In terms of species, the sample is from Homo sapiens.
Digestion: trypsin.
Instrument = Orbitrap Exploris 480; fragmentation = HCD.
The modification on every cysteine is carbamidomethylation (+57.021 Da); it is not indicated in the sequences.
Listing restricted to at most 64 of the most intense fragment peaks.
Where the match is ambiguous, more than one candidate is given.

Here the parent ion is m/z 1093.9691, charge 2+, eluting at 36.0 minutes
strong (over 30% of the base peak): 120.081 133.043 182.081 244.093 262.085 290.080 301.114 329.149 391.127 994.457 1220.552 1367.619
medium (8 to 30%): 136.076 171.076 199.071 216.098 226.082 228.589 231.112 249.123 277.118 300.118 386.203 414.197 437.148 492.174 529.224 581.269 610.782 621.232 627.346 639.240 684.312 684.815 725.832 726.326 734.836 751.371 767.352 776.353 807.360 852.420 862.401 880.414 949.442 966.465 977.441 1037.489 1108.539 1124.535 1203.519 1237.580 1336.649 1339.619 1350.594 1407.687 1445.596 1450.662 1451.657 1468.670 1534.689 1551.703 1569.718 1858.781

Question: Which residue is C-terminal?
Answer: It is tyrosine (Y).

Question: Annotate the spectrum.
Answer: y1 +Y (182.08); y2 +F (329.15); b2 +NE (244.09); b3 +G (301.11); b4 +I (414.20); b5 +D (529.22); b8 +LTH (880.41); b9 +N (994.46); b11 +PE (1220.55); b11^2 (610.78); b12 +F (1367.62); b12^2 (684.31); b13 +T (1468.67); b13^2 (734.84); b14 +T (1569.72); b16 +CE (1858.78); b2-18 (226.08); b7-17 (726.33); b8-18 (862.40); b11-17 (1203.52); b12-17 (1350.59); b13-18 (1450.66); b13-18^2 (725.83); b14-18 (1551.70); b14-18^2 (776.35); a2 (216.10); a4 (386.20); a8 (852.42); a9 (966.47); a12 (1339.62); int FT-18 (231.11); int FT (249.12); int TC (262.09); int EF (277.12); int CE (290.08); int TCE (391.13); int CEF (437.15); int TTCE (492.17); immonium F (120.08); immonium C(cam) (133.04); immonium Y (136.08); b12^2+i (684.82); b13-18+i (1451.66)

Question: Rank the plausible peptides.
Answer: NEGIDLTHNPEFTTCEFY [99%]

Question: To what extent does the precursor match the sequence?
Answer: Referenced to the computed m/z of 1093.9704, the error is -1.2 ppm.